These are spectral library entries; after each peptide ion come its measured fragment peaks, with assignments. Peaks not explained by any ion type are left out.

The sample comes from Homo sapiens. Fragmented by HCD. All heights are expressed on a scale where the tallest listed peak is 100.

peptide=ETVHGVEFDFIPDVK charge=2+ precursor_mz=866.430
110.071 32 immonium H
120.080 9 immonium F
129.102 26 y1-18
130.086 14 y1-17
147.112 22 y1
195.089 8 int HG
209.139 4 int VH-28
213.086 54 b2-18
228.170 13 y2-18
237.133 5 int VH
246.180 87 y2
263.101 3 int FD
294.155 7 int VHG
312.154 25 b3-18
330.163 3 b3
361.206 6 y3
423.197 7 int HGVE
439.229 6 a4
440.247 9 y4-18
449.212 13 b4-18
458.259 100 y4
467.223 11 b4
496.249 3 a5
506.234 14 b5-18
524.245 11 b5
571.345 5 y5
595.320 5 a6
605.302 13 b6-18
623.312 9 b6
701.851 8 y12^2
718.411 7 y6
734.344 11 b7-18
752.354 7 b7
881.412 4 b8-18
980.510 4 y8
996.438 14 b9-18
1014.447 14 b9
1109.543 5 y9
1133.526 4 a10
1143.505 12 b10-18
1161.515 16 b10
1256.592 8 b11-18
1265.637 13 y11
1274.601 11 b11
Est. probability: 99%

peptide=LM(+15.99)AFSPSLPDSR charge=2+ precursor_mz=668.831
175.118 5 y1
197.128 9 b2-64
219.080 7 int M(+15.99)A
261.126 62 b2
262.151 29 y2
268.165 2 b3-64
332.164 48 b3
366.148 6 int M(+15.99)AF
419.194 2 int FSPS
451.239 18 a4
474.230 49 y4
479.233 20 b4
502.264 6 b5-64
538.268 6 a5
548.255 10 b5-18
566.264 16 b5
612.287 10 y11^2
636.832 18 precursor-64^2
659.832 7 precursor-18^2
663.318 2 b6
674.345 5 y6
771.399 100 y7
845.423 6 b8-18
858.431 71 y8
863.434 13 b8
1005.498 33 y9
1075.511 4 b10
1076.535 85 y10
Est. probability: 99%

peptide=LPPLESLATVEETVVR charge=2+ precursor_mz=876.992
155.082 3 int AT-18
173.093 9 int AT
175.119 8 y1
183.150 37 a2
211.145 26 b2
259.093 5 int EE
308.197 11 b3
340.187 6 int PLE
421.281 4 b4
437.240 13 int PPLE
474.305 4 y4
550.324 6 b5
603.347 4 y5
637.359 5 b6
732.387 6 y6
771.924 5 y14^2
811.445 5 y15-18^2
820.450 100 y15^2
831.461 6 y7
932.507 15 y8
1003.543 23 y9
1116.630 8 y10
1203.661 19 y11
1332.704 12 y12
1445.786 5 y13
1542.841 44 y14
Est. probability: 99%